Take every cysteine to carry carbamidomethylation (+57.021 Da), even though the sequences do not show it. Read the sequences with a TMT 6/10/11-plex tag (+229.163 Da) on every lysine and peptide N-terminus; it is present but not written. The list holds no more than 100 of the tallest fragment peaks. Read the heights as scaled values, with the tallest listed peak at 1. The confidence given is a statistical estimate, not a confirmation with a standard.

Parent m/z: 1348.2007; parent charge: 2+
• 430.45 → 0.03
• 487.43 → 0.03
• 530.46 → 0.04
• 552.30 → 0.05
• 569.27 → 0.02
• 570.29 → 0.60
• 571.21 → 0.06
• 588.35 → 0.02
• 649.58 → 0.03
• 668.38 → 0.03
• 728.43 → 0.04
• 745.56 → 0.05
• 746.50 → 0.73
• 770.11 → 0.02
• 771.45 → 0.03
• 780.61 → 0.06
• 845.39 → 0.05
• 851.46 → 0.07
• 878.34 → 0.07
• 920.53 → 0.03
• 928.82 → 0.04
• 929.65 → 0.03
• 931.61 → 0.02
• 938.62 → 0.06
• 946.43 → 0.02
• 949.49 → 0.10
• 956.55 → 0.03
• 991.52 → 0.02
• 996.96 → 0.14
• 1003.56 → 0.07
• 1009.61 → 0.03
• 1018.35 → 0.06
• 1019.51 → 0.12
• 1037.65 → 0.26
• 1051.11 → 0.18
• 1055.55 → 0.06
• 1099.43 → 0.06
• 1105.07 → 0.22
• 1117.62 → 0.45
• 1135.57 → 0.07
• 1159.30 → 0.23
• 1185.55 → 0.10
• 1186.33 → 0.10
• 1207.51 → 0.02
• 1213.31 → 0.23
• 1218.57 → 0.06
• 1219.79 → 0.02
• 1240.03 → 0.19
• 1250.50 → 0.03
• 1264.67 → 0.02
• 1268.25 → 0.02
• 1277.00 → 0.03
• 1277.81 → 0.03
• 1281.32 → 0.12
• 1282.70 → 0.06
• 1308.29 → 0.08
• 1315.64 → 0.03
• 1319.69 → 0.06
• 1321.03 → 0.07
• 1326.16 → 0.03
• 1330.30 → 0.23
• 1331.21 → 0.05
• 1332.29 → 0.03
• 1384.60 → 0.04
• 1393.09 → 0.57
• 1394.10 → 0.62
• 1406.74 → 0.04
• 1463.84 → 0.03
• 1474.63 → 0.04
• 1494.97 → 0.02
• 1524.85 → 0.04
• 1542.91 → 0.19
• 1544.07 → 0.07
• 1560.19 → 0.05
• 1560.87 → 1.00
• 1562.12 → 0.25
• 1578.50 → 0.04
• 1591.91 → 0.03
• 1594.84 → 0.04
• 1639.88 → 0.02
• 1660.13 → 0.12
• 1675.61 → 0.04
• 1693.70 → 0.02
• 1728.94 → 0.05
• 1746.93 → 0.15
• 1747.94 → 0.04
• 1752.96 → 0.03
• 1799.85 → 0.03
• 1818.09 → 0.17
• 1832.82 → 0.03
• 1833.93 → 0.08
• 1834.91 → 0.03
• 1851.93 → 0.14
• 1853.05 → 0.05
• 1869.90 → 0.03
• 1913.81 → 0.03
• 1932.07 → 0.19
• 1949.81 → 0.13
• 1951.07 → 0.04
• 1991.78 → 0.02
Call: TVGT[Phospho]PIASVPGSTNTGTVPGSEK
How sure: fairly high
Competing matches: -
Elemental formula: C107[13C]8H194N27[15N]2O42P | Intensity explained: 56% | Bonds covered: 17 of 22 | Organism: Homo sapiens | Residues whose order the peaks leave open: T1-V2, P5-I6, G20-K23
Assigned peaks: 1560.87 = y14, 746.50 = y5, 570.29 = b4-H3PO4, 1117.62 = b9-H2O, 1037.65 = b9-H3PO4, 1105.07 = y20++, 1932.07 = b18-H2O, 1542.91 = y14-H2O, 1818.09 = y17, 1746.93 = y16, 1851.93 = b18-H3PO4, 1949.81 = b18, 1019.51 = b8-NH3, 1660.13 = y15, 949.49 = b7, 1833.93 = b17-NH3, 1135.57 = b9, 1544.07 = y14-H2O M+1, 1003.56 = y8, 851.46 = b7-H3PO4, 1218.57 = y10, 571.21 = b4-H3PO4 M+1, 780.61 = b6-H3PO4, 1319.69 = y11, 938.62 = b8-H3PO4, 1853.05 = b18-H3PO4 M+1, 845.39 = y6, 1728.94 = y16-H2O, 728.43 = y5-H2O, 1406.74 = y12, 1747.94 = y16 M+1, 1594.84 = b15-H3PO4, 668.38 = b4, 1591.91 = b14, 430.45 = b2, 1752.96 = b17-H3PO4, 1834.91 = b17-NH3 M+1, 1832.82 = b17-H2O, 649.58 = y4, 1463.84 = y13, 931.61 = b7-H2O, 946.43 = y7

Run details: Source organism: Homo sapiens. The study examines how short (3 h) amino acid withdrawal remodels the phosphoproteome of cytosolic and nuclear fractions of HEK293T cells. Fractionated samples from fed and starved cells were combined by TMT labelling, enriched for phosphopeptides and split into high-pH fractions. Experimental condition: strain: HEK293T; material: cells; extract: phosphopeptide enrichment (Fe-NTA); fraction: 6. Proteolysis was carried out with trypsin. Instrument: Orbitrap Fusion Lumos, CID. Fragment m/z values are accurate only to about 0.5.